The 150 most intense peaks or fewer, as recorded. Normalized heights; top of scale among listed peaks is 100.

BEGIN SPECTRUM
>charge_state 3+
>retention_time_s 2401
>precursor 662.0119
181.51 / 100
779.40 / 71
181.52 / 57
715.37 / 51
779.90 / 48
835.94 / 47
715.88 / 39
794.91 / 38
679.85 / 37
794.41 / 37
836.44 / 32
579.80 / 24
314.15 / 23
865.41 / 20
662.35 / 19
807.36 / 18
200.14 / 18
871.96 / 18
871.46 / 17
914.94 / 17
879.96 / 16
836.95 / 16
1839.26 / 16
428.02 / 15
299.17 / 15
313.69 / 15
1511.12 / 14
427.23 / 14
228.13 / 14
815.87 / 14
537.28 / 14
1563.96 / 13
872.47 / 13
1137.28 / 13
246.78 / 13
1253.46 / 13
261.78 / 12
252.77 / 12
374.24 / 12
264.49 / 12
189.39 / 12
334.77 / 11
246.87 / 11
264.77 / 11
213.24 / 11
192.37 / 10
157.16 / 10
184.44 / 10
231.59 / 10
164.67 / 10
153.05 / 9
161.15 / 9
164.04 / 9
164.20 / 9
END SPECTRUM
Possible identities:
- GGGAALQASLEEQARLDAAR	probable
Chemical formula: C81H138N28O30
Theoretical neutral mass: 1983.0134 Da
Share of listed intensity explained: 40%
Backbone bonds with an ion: 6 of 19
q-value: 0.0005
Species: Chlamydomonas reinhardtii
Order not shown by the fragments: G1-A4, S9-L10, E11-R20
Peaks accounted for: b5 at 314.15, b6 at 427.23, b7-18 at 537.28, y10(2+) at 579.80, y12(2+) at 679.85, y13(2+) at 715.37, y13(2+) isotope at 715.88, y14(2+) at 779.40, y14(2+) isotope at 779.90, y15(2+) at 835.94, y15(2+) isotope at 836.44, y15(2+) 2nd isotope at 836.95, y16(2+) at 871.46, y16(2+) isotope at 871.96, y16(2+) 2nd isotope at 872.47

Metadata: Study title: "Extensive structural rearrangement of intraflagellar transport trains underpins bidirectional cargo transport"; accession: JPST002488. The material is from Chlamydomonas reinhardtii. Conditions of this sample: strain: CC-4422 (dhc1b-3, mt+); genotype: dhc1b-3 temperature-sensitive dynein-2 heavy chain mutant; material: cilia; treatment: 34 °C for 10 hours, in situ DSSO cross-linking; medium: Tris-acetate-phosphate (TAP); extract: DSSO cross-linked peptides, size exclusion chromatography fraction; fraction: SEC C4. The proteins underwent trypsin digestion. The measurements were made on Orbitrap Eclipse.